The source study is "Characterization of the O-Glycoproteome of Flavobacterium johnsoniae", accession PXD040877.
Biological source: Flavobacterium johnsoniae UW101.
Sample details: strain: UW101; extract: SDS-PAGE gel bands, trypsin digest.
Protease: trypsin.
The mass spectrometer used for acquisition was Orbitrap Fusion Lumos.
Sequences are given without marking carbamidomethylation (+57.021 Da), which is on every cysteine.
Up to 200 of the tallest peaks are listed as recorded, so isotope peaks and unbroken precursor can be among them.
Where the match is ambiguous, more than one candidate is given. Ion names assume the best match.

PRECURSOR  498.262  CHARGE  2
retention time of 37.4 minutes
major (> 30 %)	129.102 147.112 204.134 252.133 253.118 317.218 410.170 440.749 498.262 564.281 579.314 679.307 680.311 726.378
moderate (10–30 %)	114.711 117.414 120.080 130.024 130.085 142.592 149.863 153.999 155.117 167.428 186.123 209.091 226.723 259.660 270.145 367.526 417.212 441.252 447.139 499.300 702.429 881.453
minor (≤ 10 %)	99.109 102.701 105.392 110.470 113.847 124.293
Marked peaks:
ion	m/z
y1 +K	147.112
y2 +G	204.134
y3 +I	317.218
y5 +FD	579.314
y6 +F	726.378
b2 +(+26)-DK	270.145
b3 +F	417.212
b4 +F	564.281
b5 +D	679.307
y1-H2O	129.102
y1-NH3	130.085
y2-H2O	186.123
b2-H2O	252.133
b2-NH3	253.118
precursor++	498.262
internal-FFD	410.170
Imm-F	120.080
b5 isotope	680.311
Call: (+26)-DKFFDIGK [0.90]
Modifications: an acetaldehyde adduct on the N-terminus; Monoisotopic mass: 994.5124 Da; Bonds covered: 6 of 7; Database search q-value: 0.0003; Precursor neutral mass: 994.509 Da; Residues whose order the peaks leave open: D1-K2